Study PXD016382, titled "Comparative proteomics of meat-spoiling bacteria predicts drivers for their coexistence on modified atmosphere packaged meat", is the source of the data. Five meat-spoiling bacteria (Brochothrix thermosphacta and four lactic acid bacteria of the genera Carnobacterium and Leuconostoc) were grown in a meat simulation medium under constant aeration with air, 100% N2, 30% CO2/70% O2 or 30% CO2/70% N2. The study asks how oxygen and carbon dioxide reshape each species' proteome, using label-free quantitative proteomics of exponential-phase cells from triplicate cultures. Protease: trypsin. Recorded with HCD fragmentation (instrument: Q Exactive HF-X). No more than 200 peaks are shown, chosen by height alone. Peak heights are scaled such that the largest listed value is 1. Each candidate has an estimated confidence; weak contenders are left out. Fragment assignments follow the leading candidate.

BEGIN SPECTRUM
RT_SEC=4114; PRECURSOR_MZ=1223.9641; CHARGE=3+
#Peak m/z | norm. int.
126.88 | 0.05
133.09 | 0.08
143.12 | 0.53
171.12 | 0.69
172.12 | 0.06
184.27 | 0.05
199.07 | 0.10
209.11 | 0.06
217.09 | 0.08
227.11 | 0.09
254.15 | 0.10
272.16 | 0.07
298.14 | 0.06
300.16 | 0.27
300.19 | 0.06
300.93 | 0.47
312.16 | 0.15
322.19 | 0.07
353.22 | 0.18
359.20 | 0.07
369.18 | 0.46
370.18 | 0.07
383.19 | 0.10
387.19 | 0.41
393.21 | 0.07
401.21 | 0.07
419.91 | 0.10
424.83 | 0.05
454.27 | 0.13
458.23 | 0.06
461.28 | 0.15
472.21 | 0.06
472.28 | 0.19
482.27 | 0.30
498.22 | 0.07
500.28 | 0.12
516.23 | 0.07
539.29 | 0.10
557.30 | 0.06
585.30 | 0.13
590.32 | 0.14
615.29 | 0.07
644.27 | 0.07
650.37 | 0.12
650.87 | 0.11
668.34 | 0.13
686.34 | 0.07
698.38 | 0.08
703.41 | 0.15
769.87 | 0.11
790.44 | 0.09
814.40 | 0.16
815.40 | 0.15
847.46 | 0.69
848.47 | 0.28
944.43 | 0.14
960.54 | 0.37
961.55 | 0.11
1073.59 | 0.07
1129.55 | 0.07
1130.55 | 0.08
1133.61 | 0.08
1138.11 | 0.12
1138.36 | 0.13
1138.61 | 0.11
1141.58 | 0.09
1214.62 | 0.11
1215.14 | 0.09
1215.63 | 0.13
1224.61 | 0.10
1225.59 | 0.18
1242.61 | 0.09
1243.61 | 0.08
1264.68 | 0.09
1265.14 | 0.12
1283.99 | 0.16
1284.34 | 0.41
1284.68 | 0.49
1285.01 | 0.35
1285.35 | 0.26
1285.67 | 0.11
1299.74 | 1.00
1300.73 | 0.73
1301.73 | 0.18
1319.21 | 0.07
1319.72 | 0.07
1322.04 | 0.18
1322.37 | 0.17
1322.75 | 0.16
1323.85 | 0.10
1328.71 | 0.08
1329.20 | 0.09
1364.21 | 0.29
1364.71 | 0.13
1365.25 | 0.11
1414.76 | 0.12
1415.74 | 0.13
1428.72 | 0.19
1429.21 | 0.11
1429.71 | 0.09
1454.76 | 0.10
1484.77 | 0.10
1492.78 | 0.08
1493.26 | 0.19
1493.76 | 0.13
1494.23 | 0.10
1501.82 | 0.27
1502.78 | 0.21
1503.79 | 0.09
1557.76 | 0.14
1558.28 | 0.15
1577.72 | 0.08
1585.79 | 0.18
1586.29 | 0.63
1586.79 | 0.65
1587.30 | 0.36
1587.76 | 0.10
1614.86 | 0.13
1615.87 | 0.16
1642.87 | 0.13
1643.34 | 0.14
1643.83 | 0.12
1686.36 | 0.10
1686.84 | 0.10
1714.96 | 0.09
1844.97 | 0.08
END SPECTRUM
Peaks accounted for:
ion	m/z
a2	143.12
b2	171.12
b2 13C	172.12
internal ES-H2O	199.07
internal AH	209.11
internal ES	217.09
internal PE	227.11
a3	272.16
b3	300.16
internal VLS	300.19
internal AHL	322.19
a4	359.20
b4-H2O	369.18
b4-H2O 13C	370.18
b4	387.19
y4	461.28
a5	472.28
b5-H2O	482.27
b5	500.28
b6-H2O	539.29
b6	557.30
y5	590.32
y12^2	650.37
y12^2 13C	650.87
b7-H2O	668.34
b7	686.34
y6	703.41
y7	790.44
b8	815.40
y8	847.46
y8 13C	848.47
b9	944.43
y9	960.54
y9 13C	961.55
y22^2	1214.62
b23-H2O^2	1225.59
b12	1242.61
b12 13C	1243.61
y12	1299.74
y12 13C	1300.73
y12 13C2	1301.73
y24-H2O^2	1319.21
y13	1414.76
y14-NH3	1484.77
y27^2	1492.78
y14	1501.82
y29^2	1585.79
y29^2 13C	1586.29
y29^2 13C2	1586.79
y29^2 13C3	1587.30
y15	1614.86
y15 13C	1615.87
y17	1844.97
Peptide: AVESLGEEEAQVFDAHLMVLSDPELIGSIESNIK [very strong, 99%]
Precursor mass error: +15.6 ppm
Protein match: Phosphoenolpyruvate-protein phosphotransferase (ptsP, A0A5F0N0H4)
Residues: 62-95
Taxon: Carnobacterium divergens